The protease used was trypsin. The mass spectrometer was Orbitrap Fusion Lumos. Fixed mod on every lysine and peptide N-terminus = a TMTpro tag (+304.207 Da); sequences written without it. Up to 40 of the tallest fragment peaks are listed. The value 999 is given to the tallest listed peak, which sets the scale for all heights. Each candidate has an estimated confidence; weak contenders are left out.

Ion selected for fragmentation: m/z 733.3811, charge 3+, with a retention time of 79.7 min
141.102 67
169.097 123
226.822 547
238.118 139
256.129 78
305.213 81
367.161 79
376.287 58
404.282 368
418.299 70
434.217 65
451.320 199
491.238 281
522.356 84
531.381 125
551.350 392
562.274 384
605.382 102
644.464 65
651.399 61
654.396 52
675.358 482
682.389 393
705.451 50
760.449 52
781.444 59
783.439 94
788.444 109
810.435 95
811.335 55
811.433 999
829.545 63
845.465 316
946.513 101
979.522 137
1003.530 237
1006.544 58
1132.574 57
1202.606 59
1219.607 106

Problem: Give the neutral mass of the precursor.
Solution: Neutral mass: 2197.121 Da; formula: (m/z − 1.00728) × 3.

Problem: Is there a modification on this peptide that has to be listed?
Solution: Yes. On the peptide: deamidation on Q4.

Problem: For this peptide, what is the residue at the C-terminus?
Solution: It is arginine (R).

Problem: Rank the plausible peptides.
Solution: VFMQ[Deamidated]PASEGTGIIAGGAMR
Match probability: 99%

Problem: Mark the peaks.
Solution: 434.217 -> y4 | 491.238 -> y5 | 562.274 -> y6 | 675.358 -> y7 | 788.444 -> y8 | 845.465 -> y9 | 946.513 -> y10 | 1003.530 -> y11 | 1132.574 -> y12 | 1219.607 -> y13 | 404.282 -> b1 | 551.350 -> b2 | 682.389 -> b3 | 811.433 -> b4 | 979.522 -> b6 | 376.287 -> a1 | 654.396 -> a3 | 783.439 -> a4 | 141.102 -> internal PA-28 | 169.097 -> internal PA | 238.118 -> internal PAS-18 | 256.129 -> internal PAS | 305.213 -> tag ion

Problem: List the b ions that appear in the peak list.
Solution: b1, b2, b3, b4 and b6.